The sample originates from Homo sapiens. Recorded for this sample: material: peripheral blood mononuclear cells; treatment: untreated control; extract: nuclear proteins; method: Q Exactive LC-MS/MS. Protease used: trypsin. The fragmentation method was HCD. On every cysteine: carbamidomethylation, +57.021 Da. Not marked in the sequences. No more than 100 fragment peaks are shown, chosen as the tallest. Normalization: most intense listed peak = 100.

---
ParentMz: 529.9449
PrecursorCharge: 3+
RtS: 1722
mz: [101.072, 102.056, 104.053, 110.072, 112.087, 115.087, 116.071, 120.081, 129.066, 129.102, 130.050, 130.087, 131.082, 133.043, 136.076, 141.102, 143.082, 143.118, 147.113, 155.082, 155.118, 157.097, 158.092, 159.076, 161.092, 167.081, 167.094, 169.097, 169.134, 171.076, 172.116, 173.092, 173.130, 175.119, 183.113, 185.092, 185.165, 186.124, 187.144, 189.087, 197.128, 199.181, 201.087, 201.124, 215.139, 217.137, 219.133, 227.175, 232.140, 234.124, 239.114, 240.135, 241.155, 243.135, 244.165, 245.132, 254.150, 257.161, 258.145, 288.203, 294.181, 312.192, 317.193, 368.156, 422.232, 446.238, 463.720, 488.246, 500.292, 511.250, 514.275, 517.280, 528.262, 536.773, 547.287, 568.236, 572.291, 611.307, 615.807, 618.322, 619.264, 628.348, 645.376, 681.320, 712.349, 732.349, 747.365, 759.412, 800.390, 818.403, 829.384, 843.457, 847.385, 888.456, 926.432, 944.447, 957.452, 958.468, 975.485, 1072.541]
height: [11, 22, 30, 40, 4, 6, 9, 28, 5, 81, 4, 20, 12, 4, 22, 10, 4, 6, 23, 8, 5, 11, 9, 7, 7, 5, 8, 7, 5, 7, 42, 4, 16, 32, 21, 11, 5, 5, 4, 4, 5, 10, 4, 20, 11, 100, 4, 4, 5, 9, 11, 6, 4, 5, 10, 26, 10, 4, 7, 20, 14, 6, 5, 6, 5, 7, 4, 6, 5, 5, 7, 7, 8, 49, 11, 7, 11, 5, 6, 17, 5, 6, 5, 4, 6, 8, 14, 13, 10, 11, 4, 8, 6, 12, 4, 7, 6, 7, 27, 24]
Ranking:
#1 MLLSAPSENDRVQK: 0.99
Formula: C66H114N20O23S | Calculated monoisotopic mass: 1586.8086 Da | From protein: Biorientation of chromosomes in cell division protein 1-like 1 (BOD1L1, Q8NFC6) | Position in protein: 1241-1254 | Taxon: Homo sapiens | Neutral mass: 1586.813 Da
Peaks accounted for:
mz,ion
101.072,imm(Q)
102.056,imm(E)
104.053,imm(M)
112.087,imm(R-NH3)
129.102,y1-H2O
130.087,y1-NH3
147.113,y1
217.137,a2
245.132,b2
257.161,y4-NH3^2+
258.145,y2-NH3
488.246,y8^2+
528.262,y9-NH3^2+
536.773,y9^2+
572.291,y10^2+
615.807,y11^2+
628.348,y5-NH3
712.349,b13-H2O^2+
759.412,y6
888.456,y7
926.432,b9-NH3
958.468,y8-NH3
975.485,y8
1072.541,y9